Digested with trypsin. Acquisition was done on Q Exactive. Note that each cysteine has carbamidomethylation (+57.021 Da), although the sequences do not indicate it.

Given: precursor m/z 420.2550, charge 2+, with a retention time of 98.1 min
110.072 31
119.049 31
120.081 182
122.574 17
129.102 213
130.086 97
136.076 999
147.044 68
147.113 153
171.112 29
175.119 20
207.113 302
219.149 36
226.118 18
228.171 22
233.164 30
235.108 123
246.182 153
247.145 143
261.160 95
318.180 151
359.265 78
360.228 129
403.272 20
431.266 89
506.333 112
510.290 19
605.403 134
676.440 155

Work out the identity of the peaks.
120.081 [F immonium] | 129.102 [y1-H2O] | 130.086 [y1-NH3] | 136.076 [Y immonium] | 147.113 [y1] | 171.112 [int(AV)] | 207.113 [a2] | 219.149 [int(VF-CO)] | 228.171 [y2-H2O] | 233.164 [int(FL-CO)] | 235.108 [b2] | 246.182 [y2] | 247.145 [int(VF)] | 261.160 [int(FL)] | 318.180 [int(AVF)] | 359.265 [y3] | 360.228 [int(VFL)] | 431.266 [int(AVFL)] | 506.333 [y4] | 605.403 [y5] | 676.440 [y6]

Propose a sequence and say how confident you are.
  YAVFLVK | confident, 99%

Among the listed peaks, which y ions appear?
y1, y2, y3, y4, y5 and y6.

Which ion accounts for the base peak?
The peak at m/z 136.076 is the ion Y immonium, which here means the immonium ion of tyrosine.

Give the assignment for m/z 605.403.
The identity of the m/z 605.403 peak is y5: the last 5 residues (VFLVK), charge 1+.

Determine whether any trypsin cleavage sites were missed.
Missed sites: 0.